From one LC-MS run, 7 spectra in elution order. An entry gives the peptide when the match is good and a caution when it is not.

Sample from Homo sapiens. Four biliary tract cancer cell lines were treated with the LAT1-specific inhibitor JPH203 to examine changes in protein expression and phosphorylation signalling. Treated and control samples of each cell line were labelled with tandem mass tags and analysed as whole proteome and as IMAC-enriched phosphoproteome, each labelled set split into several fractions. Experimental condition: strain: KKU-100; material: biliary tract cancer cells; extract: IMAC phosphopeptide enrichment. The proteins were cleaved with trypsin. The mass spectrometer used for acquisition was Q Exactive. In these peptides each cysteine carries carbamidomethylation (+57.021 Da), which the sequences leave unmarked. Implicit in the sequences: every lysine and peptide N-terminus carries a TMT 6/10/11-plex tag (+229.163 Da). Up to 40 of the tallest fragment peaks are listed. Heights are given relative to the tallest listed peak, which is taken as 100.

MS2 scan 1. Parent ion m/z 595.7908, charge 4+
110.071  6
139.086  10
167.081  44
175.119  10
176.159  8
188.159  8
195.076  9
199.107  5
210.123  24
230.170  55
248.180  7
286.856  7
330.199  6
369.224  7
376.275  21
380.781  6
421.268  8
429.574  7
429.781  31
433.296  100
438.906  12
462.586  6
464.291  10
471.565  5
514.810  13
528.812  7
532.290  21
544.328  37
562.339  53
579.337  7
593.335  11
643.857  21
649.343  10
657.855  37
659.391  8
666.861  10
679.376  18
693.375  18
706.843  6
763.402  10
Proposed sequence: RKDS[Phospho]EEEAAS[Phospho]PEGK, secure
Peaks accounted for: 376.275 = y1, 433.296 = y2, 562.339 = y3, 659.391 = y4, 330.199 = y4²⁺, 429.781 = b3²⁺, 286.856 = b3³⁺, 706.843 = b7²⁺, 471.565 = b7³⁺, 544.328 = y3-H2O, 421.268 = b3-NH3²⁺, 464.291 = b4-H3PO4²⁺, 528.812 = b5-H3PO4²⁺, 593.335 = b6-H3PO4²⁺, 657.855 = b7-H3PO4²⁺, 693.375 = b8-H3PO4²⁺, 230.170 = tag ion

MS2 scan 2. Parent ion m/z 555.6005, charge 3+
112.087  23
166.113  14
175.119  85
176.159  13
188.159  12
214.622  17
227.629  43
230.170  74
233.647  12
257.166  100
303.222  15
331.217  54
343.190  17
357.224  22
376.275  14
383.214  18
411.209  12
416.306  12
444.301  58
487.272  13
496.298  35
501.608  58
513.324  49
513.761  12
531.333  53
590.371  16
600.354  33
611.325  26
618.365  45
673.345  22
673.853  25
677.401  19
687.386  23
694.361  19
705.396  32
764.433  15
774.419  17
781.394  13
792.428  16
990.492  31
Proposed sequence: TLSSSSM[Oxidation]DLS[Phospho]RR, secure
Peaks accounted for: 175.119 = y1, 166.113 = y2²⁺, 331.217 = b1, 444.301 = b2, 531.333 = b3, 618.365 = b4, 705.396 = b5, 792.428 = b6, 257.166 = y4-H3PO4²⁺, 513.324 = b3-H2O, 600.354 = b4-H2O, 687.386 = b5-H2O, 774.419 = b6-H2O, 990.492 = b8-CH4SO, 303.222 = a1, 416.306 = a2, 590.371 = a4, 677.401 = a5, 764.433 = a6, 112.087 = imm R-NH3, 230.170 = tag ion

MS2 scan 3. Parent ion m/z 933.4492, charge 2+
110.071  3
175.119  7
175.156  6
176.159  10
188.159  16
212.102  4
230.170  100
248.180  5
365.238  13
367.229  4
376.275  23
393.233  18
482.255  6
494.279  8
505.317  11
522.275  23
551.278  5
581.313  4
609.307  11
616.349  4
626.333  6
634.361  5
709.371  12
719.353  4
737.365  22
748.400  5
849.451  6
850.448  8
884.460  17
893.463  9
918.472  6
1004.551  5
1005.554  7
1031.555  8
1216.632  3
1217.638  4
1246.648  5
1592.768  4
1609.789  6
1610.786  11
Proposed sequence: YESQLS[Phospho]TNEEK, probable
Peaks accounted for: 376.275 = y1, 505.317 = y2, 634.361 = y3, 748.400 = y4, 849.451 = y5, 393.233 = b1, 522.275 = b2, 609.307 = b3, 737.365 = b4, 850.448 = b5, 616.349 = y3-H2O, 918.472 = y6-H3PO4, 1031.555 = y7-H3PO4, 1246.648 = y9-H3PO4, 719.353 = b4-H2O, 365.238 = a1, 494.279 = a2, 581.313 = a3, 709.371 = a4, 884.460 = parent-H3PO4²⁺, 230.170 = tag ion

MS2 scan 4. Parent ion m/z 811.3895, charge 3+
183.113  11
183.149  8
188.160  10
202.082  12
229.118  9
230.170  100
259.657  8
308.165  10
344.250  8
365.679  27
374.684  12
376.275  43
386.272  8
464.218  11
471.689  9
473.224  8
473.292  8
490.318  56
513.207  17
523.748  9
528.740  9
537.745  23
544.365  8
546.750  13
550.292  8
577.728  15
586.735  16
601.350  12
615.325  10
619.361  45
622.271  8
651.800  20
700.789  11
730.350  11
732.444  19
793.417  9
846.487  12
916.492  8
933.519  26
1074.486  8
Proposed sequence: RCS[Phospho]DNTEVEVSNLENK, secure
Peaks accounted for: 376.275 = y1, 490.318 = y2, 619.361 = y3, 732.444 = y4, 846.487 = y5, 933.519 = y6, 386.272 = b1, 471.689 = b5²⁺, 586.735 = b7²⁺, 700.789 = b9²⁺, 473.292 = y2-NH3, 601.350 = y3-H2O, 916.492 = y6-NH3, 615.325 = b3-H3PO4, 308.165 = b3-H3PO4²⁺, 730.350 = b4-H3PO4, 365.679 = b4-H3PO4²⁺, 473.224 = b6-H3PO4²⁺, 513.207 = b6-H2O²⁺, 1074.486 = b7-H3PO4, 537.745 = b7-H3PO4²⁺, 577.728 = b7-H2O²⁺, 651.800 = b9-H3PO4²⁺, 202.082 = internal SN, 229.118 = internal EV, 230.170 = tag ion

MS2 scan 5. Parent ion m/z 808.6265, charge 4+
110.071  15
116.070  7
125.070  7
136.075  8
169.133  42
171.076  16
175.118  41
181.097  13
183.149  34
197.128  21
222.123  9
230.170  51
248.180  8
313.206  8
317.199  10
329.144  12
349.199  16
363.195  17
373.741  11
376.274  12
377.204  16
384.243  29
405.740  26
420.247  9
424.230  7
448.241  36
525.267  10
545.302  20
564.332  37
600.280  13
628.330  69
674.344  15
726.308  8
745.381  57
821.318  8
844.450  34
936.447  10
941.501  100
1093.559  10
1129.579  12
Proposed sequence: M[Oxidation]APT[Phospho]PIPTRS[Phospho]PSDSSTASTPVAEQIER, outside chance; or M[Oxidation]APT[Phospho]PIPTRSPSDS[Phospho]STASTPVAEQIER, outside chance; or M[Oxidation]APT[Phospho]PIPTRSPSDSS[Phospho]TASTPVAEQIER, outside chance; or M[Oxidation]APT[Phospho]PIPTRSPS[Phospho]DSSTASTPVAEQIER, outside chance
The site of the modification is ambiguous.
Peaks accounted for under the best match: 175.118 = y1, 674.344 = y5, 745.381 = y6, 844.450 = y7, 941.501 = y8, 1129.579 = y10, 377.204 = b1, 448.241 = b2, 726.308 = b4, 936.447 = b6, 384.243 = b2-CH4SO, 628.330 = b4-H3PO4, 420.247 = a2, 169.133 = internal PV-CO, 197.128 = internal PV, 329.144 = internal AEQ, 525.267 = internal PVAEQ, 230.170 = tag ion

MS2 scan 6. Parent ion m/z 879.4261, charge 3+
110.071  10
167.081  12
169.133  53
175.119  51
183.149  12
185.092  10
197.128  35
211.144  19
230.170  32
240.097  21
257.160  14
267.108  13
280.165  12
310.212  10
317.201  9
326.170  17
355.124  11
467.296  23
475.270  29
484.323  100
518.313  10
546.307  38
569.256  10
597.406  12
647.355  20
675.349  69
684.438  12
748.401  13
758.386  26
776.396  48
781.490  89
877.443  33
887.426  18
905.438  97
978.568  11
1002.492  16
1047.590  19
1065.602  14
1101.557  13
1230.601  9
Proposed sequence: SGTAETEPVEQDSS[Phospho]QPSLPLVR, favoured; or SGTAETEPVEQDS[Phospho]SQPSLPLVR, outside chance
The site of the modification is ambiguous.
Peaks accounted for under the best match: 175.119 = y1, 484.323 = y4, 597.406 = y5, 684.438 = y6, 781.490 = y7, 317.201 = b1, 475.270 = b3, 546.307 = b4, 675.349 = b5, 776.396 = b6, 905.438 = b7, 1002.492 = b8, 1101.557 = b9, 1230.601 = b10, 257.160 = y2-NH3, 467.296 = y4-NH3, 978.568 = y9-H3PO4, 1065.602 = y10-H3PO4, 758.386 = b6-H2O, 887.426 = b7-H2O, 518.313 = a4, 647.355 = a5, 748.401 = a6, 877.443 = a7, 167.081 = internal PS-H2O, 169.133 = internal PV-CO, 183.149 = internal LP-CO, 185.092 = internal PS, 197.128 = internal PV, 211.144 = internal LP, 310.212 = internal PLV, 326.170 = internal EPV, 569.256 = internal PVEQD, 230.170 = tag ion

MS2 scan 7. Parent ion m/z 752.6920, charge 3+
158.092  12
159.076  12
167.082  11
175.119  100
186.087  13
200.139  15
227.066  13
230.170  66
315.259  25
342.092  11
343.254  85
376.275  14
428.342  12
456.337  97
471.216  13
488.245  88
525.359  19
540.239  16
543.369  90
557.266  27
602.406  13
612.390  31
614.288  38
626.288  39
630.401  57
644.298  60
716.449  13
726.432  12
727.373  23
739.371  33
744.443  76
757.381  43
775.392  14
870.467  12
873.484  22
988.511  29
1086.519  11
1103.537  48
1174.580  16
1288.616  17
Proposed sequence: LLSSNEDDANILSS[Phospho]PTDR, probable
Peaks accounted for: 175.119 = y1, 488.245 = y4, 343.254 = b1, 456.337 = b2, 543.369 = b3, 630.401 = b4, 744.443 = b5, 873.484 = b6, 988.511 = b7, 1103.537 = b8, 1174.580 = b9, 1288.616 = b10, 158.092 = y1-NH3, 471.216 = y4-NH3, 557.266 = y5-H3PO4, 644.298 = y6-H3PO4, 757.381 = y7-H3PO4, 870.467 = y8-H3PO4, 525.359 = b3-H2O, 612.390 = b4-H2O, 726.432 = b5-H2O, 1086.519 = b8-NH3, 315.259 = a1, 428.342 = a2, 602.406 = a4, 716.449 = a5, 186.087 = internal AN, 230.170 = tag ion